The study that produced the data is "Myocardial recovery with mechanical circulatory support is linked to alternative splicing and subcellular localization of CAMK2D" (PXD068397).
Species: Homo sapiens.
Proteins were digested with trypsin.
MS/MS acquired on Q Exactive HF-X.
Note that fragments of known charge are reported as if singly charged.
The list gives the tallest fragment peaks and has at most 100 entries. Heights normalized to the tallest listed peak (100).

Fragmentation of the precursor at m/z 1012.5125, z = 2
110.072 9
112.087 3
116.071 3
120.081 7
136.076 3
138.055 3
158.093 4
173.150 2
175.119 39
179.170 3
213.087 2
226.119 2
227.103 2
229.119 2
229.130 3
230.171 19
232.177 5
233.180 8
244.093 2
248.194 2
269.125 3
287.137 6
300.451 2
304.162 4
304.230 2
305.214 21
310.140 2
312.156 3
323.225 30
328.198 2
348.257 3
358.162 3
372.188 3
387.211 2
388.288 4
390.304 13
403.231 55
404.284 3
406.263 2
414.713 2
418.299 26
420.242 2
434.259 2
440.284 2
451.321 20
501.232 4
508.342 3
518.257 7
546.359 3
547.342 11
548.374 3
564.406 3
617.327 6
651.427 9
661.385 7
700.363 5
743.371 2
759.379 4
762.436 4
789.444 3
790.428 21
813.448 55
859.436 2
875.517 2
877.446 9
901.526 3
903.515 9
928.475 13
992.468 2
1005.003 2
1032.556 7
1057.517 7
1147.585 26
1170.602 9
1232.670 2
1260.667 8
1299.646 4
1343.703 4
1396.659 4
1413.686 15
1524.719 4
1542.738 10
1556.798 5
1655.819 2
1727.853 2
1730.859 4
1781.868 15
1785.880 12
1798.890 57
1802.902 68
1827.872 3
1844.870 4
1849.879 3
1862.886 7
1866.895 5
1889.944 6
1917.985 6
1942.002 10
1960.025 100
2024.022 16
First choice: [+304.2071]-LQ[+0.9840]NEIEDLM[+15.9949]VDVER, 75% or [+304.2071]-LQN[+0.9840]EIEDLM[+15.9949]VDVER, 20%
Neutral mass: 2023.010 Da
What each peak is for the leading candidate:
* 403.231 = y3
* 813.448 = y7-64
* 175.119 = y1
* 418.299 = b1
* 1147.585 = b7
* 305.214 = intact tag
* 790.428 = b4
* 2024.022 = precursor
* 1413.686 = y12-64
* 390.304 = a1
* 928.475 = y8-64
* 547.342 = b2
* 1542.738 = y13-64
* 903.515 = b5
* 877.446 = y7
* 1170.602 = y10-64
* 1260.667 = b8
* 518.257 = y4
* 661.385 = b3
* 1057.517 = y9-64
* 1032.556 = b6
* 617.327 = y5
* 287.137 = y2-17
* 700.363 = y6-64
* 1343.703 = b9-64
* 158.093 = y1-17
* 501.232 = y4-17
* 1299.646 = y11-64
* 762.436 = a4
* 304.162 = y2
* 358.162 = internal-IED
* 112.087 = R-17 immonium
* 992.468 = y8
* 1232.670 = a8
* 875.517 = a5
* 859.436 = y7-18